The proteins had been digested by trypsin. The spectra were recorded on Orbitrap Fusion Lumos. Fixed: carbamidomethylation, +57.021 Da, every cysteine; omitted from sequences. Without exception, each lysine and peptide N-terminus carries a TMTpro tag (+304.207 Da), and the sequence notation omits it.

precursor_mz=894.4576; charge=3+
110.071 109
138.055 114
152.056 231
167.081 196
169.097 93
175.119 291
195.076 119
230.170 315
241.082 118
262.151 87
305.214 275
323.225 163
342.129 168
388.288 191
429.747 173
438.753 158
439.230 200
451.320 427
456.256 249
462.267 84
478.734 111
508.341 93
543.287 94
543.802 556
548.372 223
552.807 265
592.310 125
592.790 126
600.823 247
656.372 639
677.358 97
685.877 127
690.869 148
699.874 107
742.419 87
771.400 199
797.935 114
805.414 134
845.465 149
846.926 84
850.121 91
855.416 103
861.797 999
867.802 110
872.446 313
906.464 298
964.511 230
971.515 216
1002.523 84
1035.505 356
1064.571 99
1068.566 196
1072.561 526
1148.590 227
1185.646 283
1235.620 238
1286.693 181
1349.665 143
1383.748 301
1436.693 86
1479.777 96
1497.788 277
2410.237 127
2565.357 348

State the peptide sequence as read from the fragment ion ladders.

The precursor's neutral mass is 2680.351 Da, given m/z 894.4576 and charge 3+.

y series, read from the C-terminus, starting from water plus a proton (19.018):
y1 175.119: +156.101 = R
y2 262.151: +87.032 = S
y4 456.256: +194.105 = a mass that would fit P + P
y5 543.287: +87.031 = S
y6 656.372: +113.085 = L/I
y7 771.400: +115.028 = D
y8 872.446: +101.046 = T
y9 971.515: +99.069 = V
y10 1072.561: +101.046 = T
y11 1185.646: +113.085 = L/I
y12 1286.693: +101.047 = T
y13 1383.748: +97.055 = P
y14 1497.788: +114.040 = N
What remains between the final y ion and the whole peptide (MH+)? 1183.57 = a gap (residues unknown)

These steps get as far as {1183.57}NPTLTVTDLS{194.105}SR, leaving the gaps open. L stands for leucine or isoleucine, which have the same mass.

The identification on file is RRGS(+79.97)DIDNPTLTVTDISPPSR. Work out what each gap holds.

The gap of 1183.57 is (+304.21)-RRGS(+79.97)DID, calculated 1183.567.
The gap of 194.105 is PP, calculated 194.106.
Total: 2680.351 Da calculated, 2680.351 Da from the precursor.

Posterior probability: 0.99
Identified fragments: 175.12 y1, 262.15 y2, 456.26 y4, 543.29 y5, 656.37 y6, 771.40 y7, 872.45 y8, 971.52 y9, 1072.56 y10, 1185.65 y11, 1286.69 y12, 1383.75 y13, 1497.79 y14, 478.73 b5^2, 592.79 b7^2, 439.23 y4-17, 855.42 y8-17, 1479.78 y14-18, 429.75 b5-98^2, 543.80 b7-98^2, 600.82 b8-98^2, 699.87 b10-98^2, 846.93 b12-18^2, 964.51 b15-98^2, 1064.57 b17-98^2, 861.80 p-98^3, 305.21 tag ion